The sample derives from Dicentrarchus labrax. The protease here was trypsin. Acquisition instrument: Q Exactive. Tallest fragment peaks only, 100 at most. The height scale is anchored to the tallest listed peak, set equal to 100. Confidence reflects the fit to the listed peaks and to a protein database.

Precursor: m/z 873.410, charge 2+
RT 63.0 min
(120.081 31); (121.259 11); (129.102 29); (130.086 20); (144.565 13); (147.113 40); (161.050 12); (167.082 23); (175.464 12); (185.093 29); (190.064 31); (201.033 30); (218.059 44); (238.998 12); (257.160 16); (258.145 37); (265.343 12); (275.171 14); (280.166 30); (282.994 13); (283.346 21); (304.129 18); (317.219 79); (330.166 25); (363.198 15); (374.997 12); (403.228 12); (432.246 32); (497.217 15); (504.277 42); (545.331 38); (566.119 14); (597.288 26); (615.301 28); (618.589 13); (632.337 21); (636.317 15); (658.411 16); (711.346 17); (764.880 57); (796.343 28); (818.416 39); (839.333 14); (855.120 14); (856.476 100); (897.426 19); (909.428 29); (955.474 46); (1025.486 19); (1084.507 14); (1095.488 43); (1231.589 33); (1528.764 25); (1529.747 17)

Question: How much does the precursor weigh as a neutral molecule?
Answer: In daltons, 1744.805, from (m/z − 1.00728) × 2.

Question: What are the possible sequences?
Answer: GC(cam)PSLFEHWQTQQK - 99%

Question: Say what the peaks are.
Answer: 764.88 (y12²⁺); 955.47 (y7); 218.06 (b2); 504.28 (y4); 147.11 (y1); 818.42 (y6); 258.15 (y2-NH3); 1231.59 (y9); 190.06 (a2); 120.08 (Imm-F); 129.10 (y1-H2O); 1528.76 (y12); 632.34 (y5); 130.09 (y1-NH3); 711.35 (internal PSLFEH); 257.16 (y2-H2O); 497.22 (b5-H2O); 275.17 (y2); 403.23 (y3)

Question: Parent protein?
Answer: Vitellogenin domain-containing protein (mttp, A0A8C4GF82), residues 302 to 315.